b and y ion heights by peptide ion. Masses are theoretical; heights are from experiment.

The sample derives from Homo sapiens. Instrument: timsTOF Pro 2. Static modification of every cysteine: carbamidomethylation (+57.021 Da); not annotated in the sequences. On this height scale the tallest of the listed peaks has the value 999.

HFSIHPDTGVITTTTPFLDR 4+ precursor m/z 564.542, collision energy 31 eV
```
324.179: 261 y(5)^2
372.167: 186 b(3)
403.230: 129 y(3)
417.698: 44 b(7)^2
468.222: 159 b(8)^2
485.251: 75 b(4)
496.733: 755 b(9)^2
546.267: 596 b(10)^2
550.298: 281 y(4)
602.809: 105 b(11)^2
622.310: 376 b(5)
632.351: 417 y(11)^2
647.351: 999 y(5)
653.333: 301 b(12)^2
748.399: 139 y(6)
849.446: 403 y(7)
935.437: 247 b(8)
942.497: 156 y(17)^2
950.494: 180 y(8)
992.458: 254 b(9)
1091.527: 207 b(10)
1204.611: 163 b(11)
```

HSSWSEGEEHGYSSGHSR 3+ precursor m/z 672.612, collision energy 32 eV
```
456.231: 373 y(4)
494.223: 999 y(9)^2
498.210: 462 b(4)
543.263: 522 y(5)
558.745: 589 y(10)^2
583.729: 477 b(10)^2
612.239: 388 b(11)^2
623.266: 947 y(11)^2
630.295: 447 y(6)
651.777: 320 y(12)^2
693.771: 507 b(12)^2
714.284: 75 b(6)
716.298: 418 y(13)^2
759.814: 313 y(14)^2
793.359: 432 y(7)
850.380: 969 y(8)
852.854: 544 y(15)^2
877.843: 179 b(16)^2
896.370: 470 y(16)^2
900.348: 298 b(8)
939.885: 432 y(17)^2
987.439: 537 y(9)
1029.391: 485 b(9)
1302.546: 171 y(12)
```

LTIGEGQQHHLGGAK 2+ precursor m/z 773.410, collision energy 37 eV
```
218.150: 324 y(2)
275.171: 364 y(3)
332.193: 486 y(4)
385.245: 155 b(4)
445.277: 425 y(5)
514.287: 466 b(5)
571.309: 338 b(6)
582.336: 425 y(6)
699.367: 391 b(7)
719.395: 999 y(7)
827.426: 297 b(8)
847.453: 297 y(8)
964.485: 506 b(9)
1032.533: 628 y(10)
1101.544: 182 b(10)
1161.576: 290 y(11)
1214.628: 149 b(11)
1218.597: 574 y(12)
1331.682: 601 y(13)
1432.729: 344 y(14)
```

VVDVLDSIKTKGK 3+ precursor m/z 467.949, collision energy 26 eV
```
314.171: 264 b(3)
332.229: 206 y(3)
381.248: 490 y(7)^2
413.239: 124 b(4)
433.277: 93 y(4)
438.761: 179 y(8)^2
495.303: 999 y(9)^2
544.837: 669 y(10)^2
561.372: 459 y(5)
602.351: 968 y(11)^2
651.885: 163 y(12)^2
674.456: 229 y(6)
761.488: 101 y(7)
876.515: 602 y(8)
989.599: 187 y(9)
1203.694: 93 y(11)
```

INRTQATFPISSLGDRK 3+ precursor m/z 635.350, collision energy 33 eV
```
303.214: 150 y(2)
307.174: 281 b(5)^2
338.193: 199 y(6)^2
342.693: 315 b(6)^2
381.709: 222 y(7)^2
384.235: 134 b(3)
393.217: 137 b(7)^2
418.241: 225 y(3)
438.251: 225 y(8)^2
466.751: 170 b(8)^2
475.262: 250 y(4)
486.777: 405 y(9)^2
515.277: 147 b(9)^2
560.311: 225 y(10)^2
571.819: 248 b(10)^2
588.346: 173 y(5)
613.342: 111 b(5)
615.336: 165 b(11)^2
675.378: 338 y(6)
684.379: 250 b(6)
715.394: 116 b(13)^2
762.410: 999 y(7)
785.426: 284 b(7)
801.418: 85 b(15)^2
875.495: 496 y(8)
895.979: 119 y(16)^2
932.495: 779 b(8)
972.547: 493 y(9)
1029.548: 31 b(9)
1119.616: 139 y(10)
1142.632: 137 b(10)
1316.696: 103 b(12)
```

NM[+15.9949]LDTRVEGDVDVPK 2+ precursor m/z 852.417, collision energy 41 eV
```
244.166: 542 y(2)
343.234: 371 y(3)
557.329: 999 y(5)
729.378: 428 y(7)
975.456: 476 b(8)
1147.505: 485 b(10)
1214.638: 304 y(11)
1246.573: 409 b(11)
1460.669: 266 b(13)
```

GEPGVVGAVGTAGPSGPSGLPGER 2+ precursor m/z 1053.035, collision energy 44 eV
```
341.146: 166 b(4)
440.214: 182 b(5)
458.236: 120 y(4)
539.282: 163 b(6)
571.320: 94 y(5)
596.304: 283 b(7)
628.341: 228 y(6)
667.341: 88 b(8)
766.409: 478 b(9)
812.426: 208 y(8)
823.431: 234 b(10)
869.448: 179 y(9)
924.479: 172 b(11)
995.516: 202 b(12)
1052.537: 101 b(13)
1053.532: 999 y(11)
1110.554: 205 y(12)
1181.591: 160 y(13)
1282.639: 78 y(14)
1339.660: 146 y(15)
1438.729: 107 y(16)
1477.728: 78 b(18)
1534.750: 195 b(19)
1566.787: 33 y(18)
1647.834: 91 b(20)
```

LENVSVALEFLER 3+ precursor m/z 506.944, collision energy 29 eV
```
417.246: 999 y(3)
543.277: 797 b(5)
564.314: 281 y(4)
693.357: 517 y(5)
806.441: 775 y(6)
877.478: 606 y(7)
```